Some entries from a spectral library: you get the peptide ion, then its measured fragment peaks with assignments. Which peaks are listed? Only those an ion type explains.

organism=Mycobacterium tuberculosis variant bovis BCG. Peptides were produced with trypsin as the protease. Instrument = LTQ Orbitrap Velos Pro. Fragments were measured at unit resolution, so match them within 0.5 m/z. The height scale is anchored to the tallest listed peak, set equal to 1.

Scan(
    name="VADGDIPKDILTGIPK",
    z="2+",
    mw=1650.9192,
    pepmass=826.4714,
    peaks=[(244.2,0.10,"y2"),(458.2,0.09,"b5"),(541.6,0.10,"y10(2+)"),(543.4,0.06,"a6"),(571.3,0.09,"b6"),(572.3,0.04,"b6 isotope"),(598.0,0.09,"y11(2+)"),(628.5,0.04,"y6"),(668.5,0.05,"b7"),(684.1,0.64,"y13(2+)"),(741.6,0.30,"y7 or y14(2+)"),(777.1,0.12,"y15(2+)"),(817.7,0.13,"precursor-H2O(2+)"),(838.5,0.35,"y8-H2O"),(856.5,0.05,"y8"),(911.5,0.06,"b9"),(1081.7,1.00,"y10"),(1082.7,0.58,"y10 isotope"),(1194.7,0.09,"y11"),(1195.8,0.07,"y11 isotope"),(1238.7,0.05,"b12"),(1295.7,0.06,"b13"),(1296.8,0.05,"b13 isotope"),(1390.8,0.04,"b14-H2O"),(1408.8,0.42,"b14"),(1409.8,0.28,"b14 isotope")]
)
Estimated probability: 0.99

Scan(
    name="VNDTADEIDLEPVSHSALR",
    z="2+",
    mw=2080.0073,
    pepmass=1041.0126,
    peaks=[(446.4,0.04,"y4"),(583.4,0.05,"y5"),(670.4,0.16,"y6"),(733.7,0.07,"y13(2+)"),(745.4,0.03,"b7"),(791.2,0.04,"y14(2+)"),(826.7,0.04,"y15(2+)"),(840.5,0.04,"b8-H2O"),(848.5,0.04,"y8-H2O"),(858.5,0.08,"b8"),(866.5,1.00,"y8"),(867.5,0.33,"y8 isotope"),(877.3,0.15,"y16(2+)"),(934.7,0.08,"y17(2+)"),(973.5,0.08,"b9"),(974.4,0.04,"b9 isotope"),(995.7,0.34,"y9"),(996.7,0.12,"y9 isotope"),(1086.6,0.05,"b10"),(1108.7,0.28,"y10"),(1109.8,0.16,"y10 isotope"),(1197.6,0.06,"b11-H2O"),(1215.6,0.09,"b11"),(1216.6,0.04,"b11 isotope"),(1223.8,0.44,"y11"),(1224.8,0.20,"y11 isotope"),(1336.8,0.18,"y12"),(1337.8,0.07,"y12 isotope"),(1465.9,0.14,"y13"),(1466.9,0.06,"y13 isotope"),(1581.0,0.04,"y14"),(1581.8,0.04,"y14 isotope"),(1635.9,0.04,"b15")]
)
Estimated probability: 0.99